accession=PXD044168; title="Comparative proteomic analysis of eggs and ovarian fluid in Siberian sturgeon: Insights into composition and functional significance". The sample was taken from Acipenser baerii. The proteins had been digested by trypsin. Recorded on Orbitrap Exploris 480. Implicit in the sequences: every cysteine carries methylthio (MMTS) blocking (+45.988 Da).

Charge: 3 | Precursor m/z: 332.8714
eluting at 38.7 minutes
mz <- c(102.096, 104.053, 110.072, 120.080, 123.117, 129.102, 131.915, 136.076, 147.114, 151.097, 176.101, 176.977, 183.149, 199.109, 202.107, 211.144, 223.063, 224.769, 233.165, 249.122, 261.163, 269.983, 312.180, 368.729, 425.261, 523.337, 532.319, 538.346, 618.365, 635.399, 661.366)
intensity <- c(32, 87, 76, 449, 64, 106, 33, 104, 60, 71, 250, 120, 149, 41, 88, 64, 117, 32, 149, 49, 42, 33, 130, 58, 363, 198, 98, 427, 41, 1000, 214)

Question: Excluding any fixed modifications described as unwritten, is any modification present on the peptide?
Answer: No, none to report.

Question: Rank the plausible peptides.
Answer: IFTPLLHR
How sure: high

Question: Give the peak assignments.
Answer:
- 110.072: imm H
- 120.080: imm F
- 183.149: int(PL-CO)
- 199.109: int(TP)
- 211.144: int(PL)
- 233.165: a2
- 249.122: int(FT)
- 261.163: b2
- 312.180: y2
- 368.729: y6^2
- 425.261: y3
- 538.346: y4
- 618.365: y5-NH3
- 635.399: y5

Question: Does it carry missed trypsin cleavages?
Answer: There are none.

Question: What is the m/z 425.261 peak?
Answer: The peak at m/z 425.261 is assigned to y3, which represents the last 3 residues (LHR), charge 1+.

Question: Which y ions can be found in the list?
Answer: y2, y3, y4, y5 and y6.

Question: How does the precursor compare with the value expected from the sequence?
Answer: With a calculated m/z of 332.8712, the error comes to +0.7 ppm.